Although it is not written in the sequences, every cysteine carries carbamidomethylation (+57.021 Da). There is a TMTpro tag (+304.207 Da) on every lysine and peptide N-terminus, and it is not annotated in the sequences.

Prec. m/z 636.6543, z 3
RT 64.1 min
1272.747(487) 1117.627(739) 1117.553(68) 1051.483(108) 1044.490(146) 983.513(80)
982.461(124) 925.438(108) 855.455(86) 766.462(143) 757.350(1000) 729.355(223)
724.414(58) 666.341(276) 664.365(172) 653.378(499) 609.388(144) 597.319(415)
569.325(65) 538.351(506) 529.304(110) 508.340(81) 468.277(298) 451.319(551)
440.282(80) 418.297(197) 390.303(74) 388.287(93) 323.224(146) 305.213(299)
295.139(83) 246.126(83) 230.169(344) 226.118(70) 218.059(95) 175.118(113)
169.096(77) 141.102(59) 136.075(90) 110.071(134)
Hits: {"YECPAGCLDSK": "99%"}
Mods: only the fixed ones
Elemental formula: C69[13C]14H132N16[15N]4O26S2
Calculated mass: 1906.9414 Da
Explained intensity: 56%
Bonds covered: 9 of 10
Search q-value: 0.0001
Protein: Cysteine-rich secretory protein LCCL domain-containing 1 (Crispld1, Q8CGD2)
Residues whose order the peaks leave open: P4-A5
Peak assignments: 136.075: Imm-Y, 141.102: PA-CO internal, 169.096: PA internal, 218.059: GC internal, 226.118: PAG internal, 305.213: whole tag, 440.282: a1, 451.319: y1, 468.277: b1, 538.351: y2, 569.325: a2, 597.319: b2, 653.378: y3, 729.355: a3, 757.350: b3, 766.462: y4, 925.438: b5, 982.461: b6, 983.513: y6

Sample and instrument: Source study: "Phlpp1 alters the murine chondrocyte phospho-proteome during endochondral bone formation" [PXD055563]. Sample: Mus musculus. Conditions of this sample: material: chondrocytes; extract: total protein (unenriched); fraction: 11. Cleaved with trypsin. Analysis was carried out on Orbitrap Fusion Lumos.